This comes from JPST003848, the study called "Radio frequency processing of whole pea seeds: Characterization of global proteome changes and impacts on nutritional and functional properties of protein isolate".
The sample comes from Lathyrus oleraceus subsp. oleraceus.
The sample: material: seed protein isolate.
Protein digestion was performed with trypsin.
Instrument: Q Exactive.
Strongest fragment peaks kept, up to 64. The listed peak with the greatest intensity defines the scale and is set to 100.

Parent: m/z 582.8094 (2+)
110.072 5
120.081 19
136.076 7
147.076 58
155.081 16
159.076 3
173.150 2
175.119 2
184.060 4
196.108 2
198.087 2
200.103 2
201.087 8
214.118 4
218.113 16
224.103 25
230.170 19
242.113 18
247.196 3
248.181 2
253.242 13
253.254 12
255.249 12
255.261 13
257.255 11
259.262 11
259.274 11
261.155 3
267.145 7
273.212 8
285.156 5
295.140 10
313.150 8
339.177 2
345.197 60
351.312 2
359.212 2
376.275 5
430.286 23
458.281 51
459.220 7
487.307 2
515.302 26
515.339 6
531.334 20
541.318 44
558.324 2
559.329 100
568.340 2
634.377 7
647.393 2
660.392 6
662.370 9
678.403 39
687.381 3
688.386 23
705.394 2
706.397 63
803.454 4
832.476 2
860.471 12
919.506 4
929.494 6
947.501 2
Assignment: [TMT6plex]-DLTFPGSAQ (confidence 0.99)
PTMs: a TMT 6/10/11-plex tag on the N-terminus
Molecular formula: C49[13C]4H82N11[15N]O17
Intensity explained: 75%
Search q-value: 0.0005
Neutral mass: 1163.604 Da
Cleavage: one end was not made by the enzyme
Labelled peaks:
b3: 559.329
b4: 706.397
b1: 345.197
y1: 147.076
b2: 458.281
b3-H2O: 541.318
a4: 678.403
int. PGS-H2O: 224.103
b4-H2O: 688.386
a2: 430.286
a3: 531.334
cleaved tag: 230.170
immonium F: 120.081
int. PGS: 242.113
int. PG: 155.081
y2: 218.113
b6: 860.471
y2-NH3: 201.087
int. PGSA: 313.150
y5: 459.220
b7-H2O: 929.494
a7: 919.506
b5: 803.454
int. SA: 159.076
b7: 947.501
y2-H2O: 200.103
a6: 832.476